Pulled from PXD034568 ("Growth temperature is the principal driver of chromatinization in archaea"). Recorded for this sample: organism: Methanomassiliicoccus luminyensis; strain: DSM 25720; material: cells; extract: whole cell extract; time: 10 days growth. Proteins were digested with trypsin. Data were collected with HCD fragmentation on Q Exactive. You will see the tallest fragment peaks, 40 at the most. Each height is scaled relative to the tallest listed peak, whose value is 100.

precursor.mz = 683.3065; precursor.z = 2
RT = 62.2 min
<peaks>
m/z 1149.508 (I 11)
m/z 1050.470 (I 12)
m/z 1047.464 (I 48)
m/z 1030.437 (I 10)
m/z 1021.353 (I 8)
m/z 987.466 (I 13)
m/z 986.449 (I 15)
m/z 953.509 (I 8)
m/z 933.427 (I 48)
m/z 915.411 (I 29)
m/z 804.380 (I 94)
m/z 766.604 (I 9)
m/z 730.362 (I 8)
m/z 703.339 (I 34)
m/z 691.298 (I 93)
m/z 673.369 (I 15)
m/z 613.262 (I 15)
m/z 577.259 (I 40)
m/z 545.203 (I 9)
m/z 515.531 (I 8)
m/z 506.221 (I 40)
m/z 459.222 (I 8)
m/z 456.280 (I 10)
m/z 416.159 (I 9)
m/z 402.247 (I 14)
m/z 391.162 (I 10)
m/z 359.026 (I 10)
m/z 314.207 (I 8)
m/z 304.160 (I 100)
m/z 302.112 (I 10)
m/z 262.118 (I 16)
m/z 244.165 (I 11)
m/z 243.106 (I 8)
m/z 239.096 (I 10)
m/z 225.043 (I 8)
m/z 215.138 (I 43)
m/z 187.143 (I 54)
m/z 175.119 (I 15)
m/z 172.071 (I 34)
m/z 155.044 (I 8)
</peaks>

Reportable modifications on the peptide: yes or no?
Nope.

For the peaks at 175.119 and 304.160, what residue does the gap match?
Gap: 129.041 | Match: glutamate (E) | Residue mass: 129.043

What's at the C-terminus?
That is arginine (R).

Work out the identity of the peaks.
175.119 -> y1 +R, 304.160 -> y2 +E, 506.221 -> y4 +SD, 577.259 -> y5 +A, 691.298 -> y6 +N, 804.380 -> y7 +L, 933.427 -> y8 +E, 1047.464 -> y9 +N, 172.071 -> b2 +GN, 915.411 -> y8-H2O, 1030.437 -> y9-NH3, 155.044 -> b2-NH3, 302.112 -> b3-NH3, 416.159 -> b4-NH3, 545.203 -> b5-NH3, 262.118 -> int. NF, 391.162 -> int. FNE

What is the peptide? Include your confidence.
GNFNELNASDER
Probability correct: 99%

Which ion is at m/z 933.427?
Ion: y8. m/z: 933.427. Corresponds to the last 8 residues (ELNASDER), charge 1+.